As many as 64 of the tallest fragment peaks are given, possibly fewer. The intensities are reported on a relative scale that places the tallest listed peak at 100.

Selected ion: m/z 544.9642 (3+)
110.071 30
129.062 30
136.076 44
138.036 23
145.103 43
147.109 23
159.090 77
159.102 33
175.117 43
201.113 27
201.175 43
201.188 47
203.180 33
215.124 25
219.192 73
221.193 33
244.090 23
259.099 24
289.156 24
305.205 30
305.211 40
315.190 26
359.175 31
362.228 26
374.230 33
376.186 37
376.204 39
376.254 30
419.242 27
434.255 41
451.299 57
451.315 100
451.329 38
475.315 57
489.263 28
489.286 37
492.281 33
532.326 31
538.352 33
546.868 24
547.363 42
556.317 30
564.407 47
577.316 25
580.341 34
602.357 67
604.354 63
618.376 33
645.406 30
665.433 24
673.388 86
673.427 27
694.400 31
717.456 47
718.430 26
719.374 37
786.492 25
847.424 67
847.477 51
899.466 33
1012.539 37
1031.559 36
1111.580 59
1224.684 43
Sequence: [iTRAQ8plex]-AVEDQLALLSGGR (99%)
Mods: an iTRAQ 8-plex tag on the N-terminus | Elemental formula: C63[13C]7H121N20[15N]O23 | Calculated monoisotopic mass: 1631.9149 Da | Intensity explained: 27% | Precursor neutral mass: 1631.871 Da
Explained peaks: 175.117 y(1), 289.156 y(3), 305.211 tag ion, 376.186 y(4), 376.254 b(1), 475.315 b(2), 489.286 y(5), 602.357 y(6), 604.354 b(3), 673.388 y(7), 719.374 b(4), 786.492 y(8), 847.424 b(5), 1012.539 y(10)-NH3, 1031.559 b(7)

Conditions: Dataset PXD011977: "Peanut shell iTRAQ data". The sample comes from Arachis hypogaea. The sample: run type: fraction series; material: shell; extract: high-pH reversed-phase peptide fraction; itraq channels: mixed treatment conditions. Protease used: trypsin. Instrument | TripleTOF 5600.